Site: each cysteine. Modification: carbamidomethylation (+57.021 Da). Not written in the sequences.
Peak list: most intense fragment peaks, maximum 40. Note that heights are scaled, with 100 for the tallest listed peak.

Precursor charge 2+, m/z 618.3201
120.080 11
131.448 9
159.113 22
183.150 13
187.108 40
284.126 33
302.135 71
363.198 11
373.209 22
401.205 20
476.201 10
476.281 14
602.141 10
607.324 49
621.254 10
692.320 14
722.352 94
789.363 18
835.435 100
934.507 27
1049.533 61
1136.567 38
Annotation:
159.113  a2
187.108  b2
284.126  b3-H2O
302.135  b3
363.198  y3
373.209  a4
401.205  b4
476.281  y4
607.324  y5
722.352  y6
835.435  y7
934.507  y8
1049.533  y9
1136.567  y10
Possible sequences:
1. VSDVIDMITSR (confidence 0.99)
PTMs: none
Formula: C51H90N14O19S
Error: +2.4 ppm
Matched intensity: 86%
Bond coverage: 8 of 10
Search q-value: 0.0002
Protein's organism: Aspergillus oryzae
Stretches of unproven order: T9-R11

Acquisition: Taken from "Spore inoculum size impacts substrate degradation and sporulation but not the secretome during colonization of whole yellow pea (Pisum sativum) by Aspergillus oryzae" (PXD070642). Organisms in this study: Lathyrus oleraceus and Aspergillus oryzae RIB40. Recorded for this sample: material: aqueous extract of colonized pea; time: 7 days; medium: whole yellow pea (solid-state fermentation). Digest: trypsin. MS used: Orbitrap Exploris 480.